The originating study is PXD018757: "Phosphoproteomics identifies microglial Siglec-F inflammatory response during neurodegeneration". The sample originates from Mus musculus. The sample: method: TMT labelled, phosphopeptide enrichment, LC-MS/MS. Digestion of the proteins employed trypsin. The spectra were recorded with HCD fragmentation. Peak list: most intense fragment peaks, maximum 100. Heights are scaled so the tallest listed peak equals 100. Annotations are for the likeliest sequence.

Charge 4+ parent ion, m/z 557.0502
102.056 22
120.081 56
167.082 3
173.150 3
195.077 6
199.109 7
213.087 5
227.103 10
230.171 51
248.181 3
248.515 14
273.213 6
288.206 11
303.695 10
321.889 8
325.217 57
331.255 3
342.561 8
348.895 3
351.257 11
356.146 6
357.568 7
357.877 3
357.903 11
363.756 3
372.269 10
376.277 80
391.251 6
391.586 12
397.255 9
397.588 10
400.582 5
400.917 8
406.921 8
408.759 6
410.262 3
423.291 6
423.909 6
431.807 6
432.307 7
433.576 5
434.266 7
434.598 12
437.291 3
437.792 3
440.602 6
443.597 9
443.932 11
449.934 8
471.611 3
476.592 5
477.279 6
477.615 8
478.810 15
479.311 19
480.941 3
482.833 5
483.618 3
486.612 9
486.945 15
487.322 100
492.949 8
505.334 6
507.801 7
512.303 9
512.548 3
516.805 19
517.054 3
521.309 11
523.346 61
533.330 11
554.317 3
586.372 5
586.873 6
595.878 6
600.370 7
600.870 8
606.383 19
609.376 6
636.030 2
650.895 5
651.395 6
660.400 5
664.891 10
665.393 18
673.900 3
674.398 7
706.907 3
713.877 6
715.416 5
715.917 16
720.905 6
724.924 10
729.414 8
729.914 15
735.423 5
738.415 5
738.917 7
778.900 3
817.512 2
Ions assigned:
m/z 376.28: y1
m/z 523.35: y2
m/z 372.27: b2++
m/z 248.52: b2+++
m/z 357.88: b4+++
m/z 713.88: b7++
m/z 505.33: y2-H2O
m/z 606.38: y3-CH4SO
m/z 735.42: y4-CH4SO
m/z 363.76: b2-NH3++
m/z 437.29: b3-NH3++
m/z 487.32: b4-H3PO4++
m/z 600.37: b6-H3PO4++
m/z 664.89: b7-H3PO4++
m/z 729.41: b8-H3PO4++
m/z 356.15: PEE internal
m/z 102.06: immonium E
m/z 120.08: immonium F
m/z 230.17: tag ion
m/z 437.79: b3-NH3++ iso1
m/z 600.87: b6-H3PO4++ iso1
Peptide call: [+229.1629]-K[+229.1629]RFT[+79.9663]PEEEM[+15.9949]FK[+229.1629]
How sure: 99%
Also possible: none in contention
Mods: a TMT 6/10/11-plex tag on the N-terminus, a TMT 6/10/11-plex tag on K1, phosphorylation on T4, oxidation on M9 and a TMT 6/10/11-plex tag on K11
Calculated monoisotopic mass: 2224.1572 Da
Bonds covered: 5 of 10
Protein: Ankyrin-2 (Ank2, Q8C8R3)
Residues: 2539-2549
Neutral mass: 2224.172 Da
Residues the ladder does not order: K1-R2, F3-T4, P5-E7, E8-M9